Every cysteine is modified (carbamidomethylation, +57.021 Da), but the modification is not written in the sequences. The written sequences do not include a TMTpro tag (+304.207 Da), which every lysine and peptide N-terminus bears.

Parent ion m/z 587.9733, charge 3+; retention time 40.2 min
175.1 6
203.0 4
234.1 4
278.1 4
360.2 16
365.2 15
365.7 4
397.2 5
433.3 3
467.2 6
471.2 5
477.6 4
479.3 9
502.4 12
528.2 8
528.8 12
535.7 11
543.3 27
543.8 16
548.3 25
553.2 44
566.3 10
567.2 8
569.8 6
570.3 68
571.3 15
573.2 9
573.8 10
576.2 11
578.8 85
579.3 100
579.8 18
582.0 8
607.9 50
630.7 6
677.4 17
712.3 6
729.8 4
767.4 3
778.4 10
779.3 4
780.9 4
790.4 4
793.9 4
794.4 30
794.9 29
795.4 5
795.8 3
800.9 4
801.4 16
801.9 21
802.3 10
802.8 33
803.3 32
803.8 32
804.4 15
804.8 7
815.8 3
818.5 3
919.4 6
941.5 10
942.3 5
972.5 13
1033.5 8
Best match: QDELNEARPTER
Conf.: confident, 99%
PTMs: only the fixed ones
Monoisotopic mass: 1760.8978 Da
Error: +0.2 ppm
Explained intensity: 26%
Backbone bonds with an ion: 9 of 11
Observed mass: 1760.898 Da
Labelled peaks: 175.1 [y1], 502.4 [y4], 365.2 [y6^2], 972.5 [y8], 543.3 [y9^2], 607.9 [y10^2], 433.3 [b1], 548.3 [b2], 677.4 [b3], 790.4 [b4], 1033.5 [b6], 553.2 [b7^2], 729.8 [b10^2], 794.4 [b11^2]

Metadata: Organism(s): Streptomyces formicae. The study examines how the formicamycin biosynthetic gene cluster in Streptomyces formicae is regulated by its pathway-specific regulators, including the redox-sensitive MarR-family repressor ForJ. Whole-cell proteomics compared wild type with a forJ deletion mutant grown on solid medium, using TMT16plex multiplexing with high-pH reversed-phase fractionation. Sample details: material: whole-cell biomass; medium: SFM agar; time: 5 days growth. The protease here was trypsin. The measurements used Orbitrap Eclipse as the mass spectrometer and CID for fragmentation. Fragment masses are of low resolution, good to about 0.5 m/z.